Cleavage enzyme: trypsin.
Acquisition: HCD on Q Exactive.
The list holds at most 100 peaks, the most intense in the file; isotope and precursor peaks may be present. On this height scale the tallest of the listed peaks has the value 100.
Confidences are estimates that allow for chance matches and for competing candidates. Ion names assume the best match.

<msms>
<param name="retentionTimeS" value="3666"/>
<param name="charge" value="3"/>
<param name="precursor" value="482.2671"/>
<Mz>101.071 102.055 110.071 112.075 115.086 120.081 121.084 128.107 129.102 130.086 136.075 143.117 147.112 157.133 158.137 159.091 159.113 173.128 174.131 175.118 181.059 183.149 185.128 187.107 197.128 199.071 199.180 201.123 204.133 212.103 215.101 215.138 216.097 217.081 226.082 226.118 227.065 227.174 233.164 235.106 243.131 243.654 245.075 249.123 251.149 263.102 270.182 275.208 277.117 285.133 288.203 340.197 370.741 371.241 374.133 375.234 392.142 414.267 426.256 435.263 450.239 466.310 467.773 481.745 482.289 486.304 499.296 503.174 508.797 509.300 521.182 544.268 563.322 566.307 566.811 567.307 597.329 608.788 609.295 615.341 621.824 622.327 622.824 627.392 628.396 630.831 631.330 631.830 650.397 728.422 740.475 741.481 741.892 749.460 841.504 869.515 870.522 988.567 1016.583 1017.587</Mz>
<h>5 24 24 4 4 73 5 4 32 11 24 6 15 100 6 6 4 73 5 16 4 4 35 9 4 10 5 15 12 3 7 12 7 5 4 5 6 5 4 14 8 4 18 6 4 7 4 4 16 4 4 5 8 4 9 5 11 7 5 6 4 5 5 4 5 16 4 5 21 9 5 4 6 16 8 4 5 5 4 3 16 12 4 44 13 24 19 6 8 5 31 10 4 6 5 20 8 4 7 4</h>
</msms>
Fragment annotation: 147.112 y1 +K | 869.515 y8 | 435.263 y8^2+ | 1016.583 y9 +F | 508.797 y9^2+ | 566.307 y10^2+ +D | 630.831 y11^2+ +E | 185.128 b2 +AL | 129.102 y1-H2O | 130.086 y1-NH3 | 621.824 y11-H2O^2+ | 157.133 a2 | 374.133 int. EDF-H2O | 392.142 int. EDF | 101.071 Q immonium | 102.055 E immonium | 120.081 F immonium | 121.084 F immonium isotope | 158.137 a2 isotope | 509.300 y9^2+ isotope | 566.811 y10^2+ isotope | 622.327 y11-H2O^2+ isotope | 622.824 y11-H2O^2+ 2nd isotope | 631.330 y11^2+ isotope | 631.830 y11^2+ 2nd isotope | 870.522 y8 isotope | 1017.587 y9 isotope
Peptide matches:
1. ALEDFKAQNPAIK, probability 0.98
Modifications: none
Calculated monoisotopic mass: 1443.7722 Da
Precursor mass error: +5.0 ppm
Share of listed intensity explained: 44%
Cleavages seen: 5 of 12